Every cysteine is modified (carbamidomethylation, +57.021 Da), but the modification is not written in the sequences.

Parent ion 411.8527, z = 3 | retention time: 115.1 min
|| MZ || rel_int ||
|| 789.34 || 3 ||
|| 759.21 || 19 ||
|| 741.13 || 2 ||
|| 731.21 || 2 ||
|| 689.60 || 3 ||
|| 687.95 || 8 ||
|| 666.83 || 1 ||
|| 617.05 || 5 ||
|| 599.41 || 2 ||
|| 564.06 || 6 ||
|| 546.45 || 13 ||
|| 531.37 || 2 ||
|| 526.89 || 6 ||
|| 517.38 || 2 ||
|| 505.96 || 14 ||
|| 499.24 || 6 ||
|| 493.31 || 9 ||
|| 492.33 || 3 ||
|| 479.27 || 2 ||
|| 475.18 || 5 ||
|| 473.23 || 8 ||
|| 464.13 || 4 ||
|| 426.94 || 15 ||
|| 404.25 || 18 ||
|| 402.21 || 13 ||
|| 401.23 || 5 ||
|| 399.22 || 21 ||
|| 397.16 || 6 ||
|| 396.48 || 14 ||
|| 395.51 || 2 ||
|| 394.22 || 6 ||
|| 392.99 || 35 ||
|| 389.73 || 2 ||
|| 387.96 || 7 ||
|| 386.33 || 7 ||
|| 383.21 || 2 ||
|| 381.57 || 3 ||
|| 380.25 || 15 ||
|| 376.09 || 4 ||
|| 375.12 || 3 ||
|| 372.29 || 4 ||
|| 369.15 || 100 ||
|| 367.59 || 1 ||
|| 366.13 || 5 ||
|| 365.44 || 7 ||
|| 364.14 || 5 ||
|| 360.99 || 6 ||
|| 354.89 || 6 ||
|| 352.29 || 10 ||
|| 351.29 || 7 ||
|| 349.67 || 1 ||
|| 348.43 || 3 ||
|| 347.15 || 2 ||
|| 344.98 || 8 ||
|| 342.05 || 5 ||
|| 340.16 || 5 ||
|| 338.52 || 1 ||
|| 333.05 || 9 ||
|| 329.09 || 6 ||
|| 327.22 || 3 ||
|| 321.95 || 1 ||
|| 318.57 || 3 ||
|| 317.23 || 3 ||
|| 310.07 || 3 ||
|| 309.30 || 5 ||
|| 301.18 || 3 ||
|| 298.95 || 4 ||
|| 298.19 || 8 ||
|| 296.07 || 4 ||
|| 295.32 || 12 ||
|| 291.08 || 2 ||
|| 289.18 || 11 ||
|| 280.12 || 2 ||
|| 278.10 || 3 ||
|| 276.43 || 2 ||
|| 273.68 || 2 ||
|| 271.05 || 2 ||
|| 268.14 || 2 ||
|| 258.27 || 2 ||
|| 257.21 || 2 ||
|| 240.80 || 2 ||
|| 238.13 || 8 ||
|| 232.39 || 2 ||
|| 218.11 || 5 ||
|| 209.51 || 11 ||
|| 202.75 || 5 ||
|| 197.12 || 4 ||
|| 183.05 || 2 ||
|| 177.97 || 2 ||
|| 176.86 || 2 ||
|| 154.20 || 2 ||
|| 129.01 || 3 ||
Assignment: GGDSSAAAAAADGGR
Confidence: 99%
Lower-ranked matches: none found
Mods: none
Theoretical neutral mass: 1232.5382 Da
Protein match: Major ampullate spidroin 3B variant 3 (MaSp3B3, A0A8X6WIM3)
Precursor neutral mass: 1232.536 Da
Ion assignments:
y3 289.18
b4 317.23
y5^2 or b6^2 238.13
y8^2 or b9^2 344.98
y9^2 or b10^2 380.25
y4 or b5 404.25
y6 or b7 546.45
b10 or y9 759.21

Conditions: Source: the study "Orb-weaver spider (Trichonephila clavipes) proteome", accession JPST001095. The sample under study is from Trichonephila clavipes. Sample conditions: material: dragline silk. Digestion enzyme: trypsin. MS instrument: LTQ Orbitrap. The fragment scans are low resolution (about ±0.5 m/z).